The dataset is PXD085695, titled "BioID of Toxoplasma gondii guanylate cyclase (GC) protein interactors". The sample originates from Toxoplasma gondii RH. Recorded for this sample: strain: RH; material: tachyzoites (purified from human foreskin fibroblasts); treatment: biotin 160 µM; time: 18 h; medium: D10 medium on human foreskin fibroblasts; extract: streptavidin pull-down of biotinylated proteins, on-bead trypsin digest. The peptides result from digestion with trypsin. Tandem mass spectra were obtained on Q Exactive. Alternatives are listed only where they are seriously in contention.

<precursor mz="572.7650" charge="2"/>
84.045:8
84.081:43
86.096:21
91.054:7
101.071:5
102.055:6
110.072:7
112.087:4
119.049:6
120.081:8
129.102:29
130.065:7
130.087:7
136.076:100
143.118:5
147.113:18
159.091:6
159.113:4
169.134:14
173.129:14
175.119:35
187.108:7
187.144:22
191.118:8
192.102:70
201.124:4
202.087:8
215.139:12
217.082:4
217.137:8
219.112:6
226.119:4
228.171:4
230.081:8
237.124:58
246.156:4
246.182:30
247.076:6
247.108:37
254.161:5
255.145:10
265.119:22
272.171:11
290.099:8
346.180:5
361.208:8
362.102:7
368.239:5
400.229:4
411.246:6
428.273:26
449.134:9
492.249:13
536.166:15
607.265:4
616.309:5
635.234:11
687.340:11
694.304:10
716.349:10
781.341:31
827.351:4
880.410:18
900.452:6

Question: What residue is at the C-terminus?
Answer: That is lysine (K).

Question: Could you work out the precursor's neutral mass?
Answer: It comes to 1143.515 Da, via (m/z − 1.00728) × 2.

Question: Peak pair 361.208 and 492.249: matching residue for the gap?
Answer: The distance between the peaks is 131.041, which fits the residue mass of methionine (M), 131.040.

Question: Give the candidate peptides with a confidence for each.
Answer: YTVSSDMDVK
Confidence: firm

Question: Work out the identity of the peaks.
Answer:
imm K-17: 84.081
y1-18: 129.102
y1-17: 130.087
imm Y: 136.076
y1: 147.113
y2-18: 228.171
a2: 237.124
y2: 246.182
b2-18: 247.108
b2: 265.119
internal SSD: 290.099
b3-18: 346.180
y3: 361.208
internal DMD: 362.102
internal SDMD: 449.134
y4: 492.249
y6: 694.304
y7: 781.341
y8: 880.410

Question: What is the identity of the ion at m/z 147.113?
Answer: The annotation at m/z 147.113 is y1, which stands for the last residue (K), charge 1+.

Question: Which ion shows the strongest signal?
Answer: m/z 136.076 is identified as imm Y, representing the immonium ion of tyrosine.